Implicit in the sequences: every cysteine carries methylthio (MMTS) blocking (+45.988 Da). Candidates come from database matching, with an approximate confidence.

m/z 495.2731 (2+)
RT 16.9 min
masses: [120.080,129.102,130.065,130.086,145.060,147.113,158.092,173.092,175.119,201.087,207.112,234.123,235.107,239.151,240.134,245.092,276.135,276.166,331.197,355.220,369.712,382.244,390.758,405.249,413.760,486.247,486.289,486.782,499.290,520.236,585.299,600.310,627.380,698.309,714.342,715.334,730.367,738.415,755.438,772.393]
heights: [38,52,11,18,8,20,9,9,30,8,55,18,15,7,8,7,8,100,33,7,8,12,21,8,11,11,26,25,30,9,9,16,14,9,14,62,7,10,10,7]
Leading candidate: SFQKPAPSK
Match confidence: high, 99%
Also possible: n/a
Share of listed intensity explained: 39%
Backbone bonds with an ion: 5 of 8
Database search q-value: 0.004
Organism: Marchantia polymorpha
Observed mass: 988.532 Da
Fragment assignments: 120.080 imm. F, 129.102 y1-H2O, 130.086 y1-NH3, 147.113 y1, 207.112 a2, 235.107 b2, 331.197 y3, 369.712 y7-NH3++, 499.290 y5, 627.380 y6, 738.415 y7-NH3, 755.438 y7

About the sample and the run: Sample source (organism): Marchantia polymorpha. Digestion protease: trypsin. MS instrument: Orbitrap Exploris 480 | fragmentation: HCD.